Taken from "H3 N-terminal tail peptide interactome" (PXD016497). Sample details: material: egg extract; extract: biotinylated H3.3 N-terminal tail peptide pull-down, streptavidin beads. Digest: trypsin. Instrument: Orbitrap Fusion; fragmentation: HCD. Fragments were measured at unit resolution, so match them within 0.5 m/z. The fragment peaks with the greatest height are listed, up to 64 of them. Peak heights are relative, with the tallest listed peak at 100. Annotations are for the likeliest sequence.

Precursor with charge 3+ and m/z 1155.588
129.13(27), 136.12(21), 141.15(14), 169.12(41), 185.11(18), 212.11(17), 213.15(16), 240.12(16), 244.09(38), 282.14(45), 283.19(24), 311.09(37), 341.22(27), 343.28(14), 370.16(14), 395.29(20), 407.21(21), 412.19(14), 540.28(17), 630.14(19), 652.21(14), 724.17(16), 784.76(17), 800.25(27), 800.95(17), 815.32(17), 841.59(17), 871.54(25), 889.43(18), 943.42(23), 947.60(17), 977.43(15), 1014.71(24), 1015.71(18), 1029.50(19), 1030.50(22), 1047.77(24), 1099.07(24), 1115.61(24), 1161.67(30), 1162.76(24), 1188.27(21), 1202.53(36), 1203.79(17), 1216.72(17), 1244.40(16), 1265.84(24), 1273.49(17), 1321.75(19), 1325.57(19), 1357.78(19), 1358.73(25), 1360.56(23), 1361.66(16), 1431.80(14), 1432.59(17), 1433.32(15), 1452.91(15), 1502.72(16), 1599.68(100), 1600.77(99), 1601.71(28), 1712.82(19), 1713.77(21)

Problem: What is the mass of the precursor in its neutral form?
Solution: With 1.00728 as the proton mass, (m/z − 1.00728) × 3 = 3463.742 Da.

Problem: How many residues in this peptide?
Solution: 34 residues long.

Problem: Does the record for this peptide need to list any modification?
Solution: Yes, the following: oxidation on M31.

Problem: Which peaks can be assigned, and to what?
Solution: y2 +PK at 244.09; y3 +Y at 407.21; y9 at 1030.50; y11 +AT at 1202.53; y12 +A at 1273.49; y13 +S at 1360.56; y14 +A at 1431.80; y15 +A at 1502.72; y16 +P at 1599.68; y17 +L at 1712.82; b3 +VIQ at 341.22; b4 +A at 412.19; b5 +Q at 540.28; b8 +TTF at 889.43; b11 +SAN at 1161.67; b13 +PV at 1357.78; y1-18 at 129.13; b4-17 at 395.29; b8-18 at 871.54; b10-18 at 1029.50; a2 at 185.11; imm(Y) at 136.12; b11 M+1 at 1162.76; y13 M+1 at 1361.66; y16 M+1 at 1600.77; y17 M+1 at 1713.77

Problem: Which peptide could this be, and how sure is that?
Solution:
1. VIQAQTTFSANPVNPAILPAASAATAQYGGM[Oxidation]YPK | 99%